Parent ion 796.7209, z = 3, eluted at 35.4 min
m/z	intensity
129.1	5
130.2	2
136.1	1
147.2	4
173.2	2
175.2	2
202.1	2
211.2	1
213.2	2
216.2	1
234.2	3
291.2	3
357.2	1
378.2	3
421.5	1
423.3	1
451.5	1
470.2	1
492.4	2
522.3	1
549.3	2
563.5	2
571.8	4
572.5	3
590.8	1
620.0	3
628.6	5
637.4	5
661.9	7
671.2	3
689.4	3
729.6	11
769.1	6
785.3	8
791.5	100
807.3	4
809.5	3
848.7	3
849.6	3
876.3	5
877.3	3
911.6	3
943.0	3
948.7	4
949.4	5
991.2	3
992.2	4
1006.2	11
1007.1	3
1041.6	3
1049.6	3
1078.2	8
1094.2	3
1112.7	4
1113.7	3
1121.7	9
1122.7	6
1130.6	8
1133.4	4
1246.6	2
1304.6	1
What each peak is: 129.1 -> y1-H2O, 147.2 -> y1, 234.2 -> y2, 291.2 -> y3, 378.2 -> y4, 571.8 -> b9 2+, 628.6 -> b10 2+, 637.4 -> b5, 791.5 -> b14 2+, 807.3 -> y8, 848.7 -> b15 2+, 1006.2 -> b18 2+, 1049.6 -> b19 2+, 1121.7 -> b21 2+, 1133.4 -> y12, 1246.6 -> y13
Leading candidate: YAMRDLVHRLPGGN[Deamidated]NSNNSGSK - 95%
Modified residues: deamidation on N14
Molecular formula: C98H158N34O34S
Calculated mass: 2387.1400 Da
Error: +0.3 ppm
Bond coverage: 9 of 21
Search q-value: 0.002
Organism: Mus musculus
Residues whose order the peaks leave open: Y1-D5, L6-R9, P11-N14, S16-N18

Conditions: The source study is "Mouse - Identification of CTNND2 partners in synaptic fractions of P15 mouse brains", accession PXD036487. Sample: Mus musculus. The proteins underwent trypsin digestion. Acquisition: HCD on Orbitrap Fusion. Fragment masses are of low resolution, good to about 0.5 m/z.